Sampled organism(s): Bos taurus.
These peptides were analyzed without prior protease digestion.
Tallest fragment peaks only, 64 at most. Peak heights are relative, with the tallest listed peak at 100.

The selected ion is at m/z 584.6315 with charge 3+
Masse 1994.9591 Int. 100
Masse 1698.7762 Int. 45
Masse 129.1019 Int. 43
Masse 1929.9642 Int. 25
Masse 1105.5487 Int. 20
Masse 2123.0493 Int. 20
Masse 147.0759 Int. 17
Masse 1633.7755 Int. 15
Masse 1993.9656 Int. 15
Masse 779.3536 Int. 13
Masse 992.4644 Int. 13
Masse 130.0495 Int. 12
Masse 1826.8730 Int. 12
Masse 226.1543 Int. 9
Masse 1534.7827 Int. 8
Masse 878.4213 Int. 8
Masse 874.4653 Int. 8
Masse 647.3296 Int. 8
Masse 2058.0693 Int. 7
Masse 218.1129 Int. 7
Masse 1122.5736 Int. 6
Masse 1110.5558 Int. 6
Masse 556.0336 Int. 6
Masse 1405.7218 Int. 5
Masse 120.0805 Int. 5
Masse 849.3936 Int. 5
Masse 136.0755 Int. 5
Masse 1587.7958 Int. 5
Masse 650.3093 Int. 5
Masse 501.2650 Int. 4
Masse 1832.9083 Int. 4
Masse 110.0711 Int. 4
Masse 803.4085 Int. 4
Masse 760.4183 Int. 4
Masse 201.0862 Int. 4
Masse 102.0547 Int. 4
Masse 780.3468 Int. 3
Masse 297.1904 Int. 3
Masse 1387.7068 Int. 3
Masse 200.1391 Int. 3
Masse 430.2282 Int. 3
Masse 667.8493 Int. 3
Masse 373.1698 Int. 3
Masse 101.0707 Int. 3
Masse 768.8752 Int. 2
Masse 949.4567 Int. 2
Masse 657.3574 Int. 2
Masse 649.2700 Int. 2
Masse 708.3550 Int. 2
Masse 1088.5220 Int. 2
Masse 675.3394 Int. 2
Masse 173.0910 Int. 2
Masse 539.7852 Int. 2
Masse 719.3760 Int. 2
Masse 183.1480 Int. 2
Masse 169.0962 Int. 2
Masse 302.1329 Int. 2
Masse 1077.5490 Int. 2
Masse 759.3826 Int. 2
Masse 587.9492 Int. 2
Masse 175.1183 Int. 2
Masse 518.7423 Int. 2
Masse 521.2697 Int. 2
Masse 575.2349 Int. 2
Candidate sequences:
1. KSAFSEEVNIKTAEAQ, 0.99
Formula: C75H122N20O28
Calculated mass: 1750.8737 Da
Mass error: -0.6 ppm
Intensity explained: 32%
Backbone bonds with an ion: 11 of 15
Source protein: Flotillin-2 (FLOT2, A6QLR4)
Species: Bos taurus
Fragment annotation: Q immonium = 101.0707, E immonium = 102.0547, F immonium = 120.0805, y(1)-NH3 = 130.0495, y(1) = 147.0759, y(2)-NH3 = 201.0862, y(2) = 218.1129, TAE internal = 302.1329, TAEA internal = 373.1698, KTAE internal = 430.2282, b(5) = 521.2697, y(6) = 647.3296, b(6) = 650.3093, b(12)²⁺ = 667.8493, y(7) = 760.4183, y(14)²⁺ = 768.8752, b(7) = 779.3536, b(15)²⁺ = 803.4085, y(8) = 874.4653, b(8) = 878.4213, b(9) = 992.4644, a(10) = 1077.5490, b(10)-NH3 = 1088.5220, b(10) = 1105.5487, b(13)-H2O = 1387.7068, b(13) = 1405.7218, b(14) = 1534.7827, b(15)-H2O = 1587.7958